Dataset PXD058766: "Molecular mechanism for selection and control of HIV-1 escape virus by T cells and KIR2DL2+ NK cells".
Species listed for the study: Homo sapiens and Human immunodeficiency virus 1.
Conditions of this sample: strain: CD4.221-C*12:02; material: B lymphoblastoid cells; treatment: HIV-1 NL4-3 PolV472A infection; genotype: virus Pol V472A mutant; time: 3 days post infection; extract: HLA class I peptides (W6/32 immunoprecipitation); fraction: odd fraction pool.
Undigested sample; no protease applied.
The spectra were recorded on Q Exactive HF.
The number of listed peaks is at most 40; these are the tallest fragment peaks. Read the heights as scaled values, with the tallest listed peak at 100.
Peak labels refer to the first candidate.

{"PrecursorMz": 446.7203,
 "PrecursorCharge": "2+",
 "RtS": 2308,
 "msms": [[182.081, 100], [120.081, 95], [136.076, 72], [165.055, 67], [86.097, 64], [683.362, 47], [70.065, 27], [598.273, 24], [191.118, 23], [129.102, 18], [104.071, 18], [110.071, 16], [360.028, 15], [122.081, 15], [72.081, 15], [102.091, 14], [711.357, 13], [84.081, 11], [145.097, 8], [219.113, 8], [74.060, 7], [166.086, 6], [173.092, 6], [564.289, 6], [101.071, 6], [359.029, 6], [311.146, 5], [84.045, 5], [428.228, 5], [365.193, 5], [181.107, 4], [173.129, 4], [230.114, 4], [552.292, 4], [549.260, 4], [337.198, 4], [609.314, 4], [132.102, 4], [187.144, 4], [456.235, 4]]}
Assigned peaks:
* 84.045 = Imm-Q-NH3
* 86.097 = Imm-L/I
* 101.071 = Imm-Q
* 110.071 = Imm-H
* 120.081 = Imm-F
* 136.076 = Imm-Y
* 182.081 = y1
* 191.118 = a2
* 219.113 = b2
* 365.193 = internal-HGGI
* 598.273 = b6
* 683.362 = a7
* 711.357 = b7
Top hit: FAQHGGIY - strong, 90%
Mods: none | Molecular formula: C42H57N11O11 | Share of listed intensity explained: 62% | Cleavages seen: 3 of 7 | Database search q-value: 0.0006 | Protein match: 1-acyl-sn-glycerol-3-phosphate acyltransferase epsilon (AGPAT5, Q9NUQ2) | Order not fixed by the main ion series: F1-A2, Q3-G6